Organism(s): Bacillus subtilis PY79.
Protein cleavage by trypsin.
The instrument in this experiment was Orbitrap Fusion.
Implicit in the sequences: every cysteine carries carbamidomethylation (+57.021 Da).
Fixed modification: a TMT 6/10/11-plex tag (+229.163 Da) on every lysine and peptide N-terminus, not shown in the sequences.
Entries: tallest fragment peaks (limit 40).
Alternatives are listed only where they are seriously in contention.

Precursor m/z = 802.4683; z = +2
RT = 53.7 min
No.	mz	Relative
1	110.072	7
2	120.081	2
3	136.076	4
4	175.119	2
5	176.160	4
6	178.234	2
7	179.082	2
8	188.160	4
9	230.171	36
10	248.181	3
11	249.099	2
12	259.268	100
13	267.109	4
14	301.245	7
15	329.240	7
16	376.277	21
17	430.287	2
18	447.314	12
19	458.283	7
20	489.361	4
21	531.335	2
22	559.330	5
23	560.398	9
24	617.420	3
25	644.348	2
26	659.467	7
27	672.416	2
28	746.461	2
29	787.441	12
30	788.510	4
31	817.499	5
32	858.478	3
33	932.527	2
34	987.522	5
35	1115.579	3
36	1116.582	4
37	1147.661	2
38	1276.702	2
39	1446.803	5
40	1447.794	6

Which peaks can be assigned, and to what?
230.171 tag ion, 376.277 y1, 787.441 b5, 458.283 b2, 301.245 a1, 329.240 b1, 559.330 b3, 817.499 y5, 987.522 b7, 489.361 y2, 1116.582 b8 isotope, 858.478 b6, 617.420 y3, 1115.579 b8, 932.527 y6, 430.287 a2, 672.416 b4, 746.461 y4, 531.335 a3

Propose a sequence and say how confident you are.
VETLDAEQIK
Probability correct: 0.99

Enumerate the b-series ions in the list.
b1, b2, b3, b4, b5, b6, b7 and b8.

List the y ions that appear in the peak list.
y1, y2, y3, y4, y5 and y6.

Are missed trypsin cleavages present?
Missed cleavages: none.

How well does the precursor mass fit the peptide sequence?
m/z calculated: 802.4690. Resulting error: -0.9 ppm.